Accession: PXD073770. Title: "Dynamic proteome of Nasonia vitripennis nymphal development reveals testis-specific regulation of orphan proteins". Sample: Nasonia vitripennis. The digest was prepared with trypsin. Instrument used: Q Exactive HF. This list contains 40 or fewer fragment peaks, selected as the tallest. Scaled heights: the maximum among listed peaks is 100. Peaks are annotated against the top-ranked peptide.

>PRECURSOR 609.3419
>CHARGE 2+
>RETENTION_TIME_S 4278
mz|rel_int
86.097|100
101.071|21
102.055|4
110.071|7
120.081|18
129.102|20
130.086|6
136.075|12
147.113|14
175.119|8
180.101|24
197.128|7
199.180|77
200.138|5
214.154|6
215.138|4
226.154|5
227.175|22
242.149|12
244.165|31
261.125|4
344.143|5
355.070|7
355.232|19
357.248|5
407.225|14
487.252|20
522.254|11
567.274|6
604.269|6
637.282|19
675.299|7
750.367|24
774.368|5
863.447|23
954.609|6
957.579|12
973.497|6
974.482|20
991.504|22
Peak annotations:
* 147.113 = y_1
* 244.165 = y_2
* 407.225 = y_3
* 522.254 = y_4
* 637.282 = y_5
* 750.367 = y_6
* 863.447 = y_7
* 991.504 = y_8
* 227.175 = b_2
* 355.232 = b_3
* 129.102 = y_1-H2O
* 130.086 = y_1-NH3
* 226.154 = y_2-H2O
* 973.497 = y_8-H2O
* 974.482 = y_8-NH3
* 487.252 = y_8-H2O²⁺
* 199.180 = a_2
* 214.154 = internal IQ-CO
* 242.149 = internal IQ
* 261.125 = internal YP
* 344.143 = internal LDD
* 86.097 = Imm-L/I
* 101.071 = Imm-Q
* 136.075 = Imm-Y
Potential peptides:
1. LIQLLDDYPK, 0.99
Mass error: -0.9 ppm
Bond coverage: 8 of 9
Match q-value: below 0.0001
Protein match: 60S acidic ribosomal protein P0 (100114285, A0A7M7QVV3)
Position in protein: 17-26
Neutral mass: 1216.669 Da
Order taken from the database: none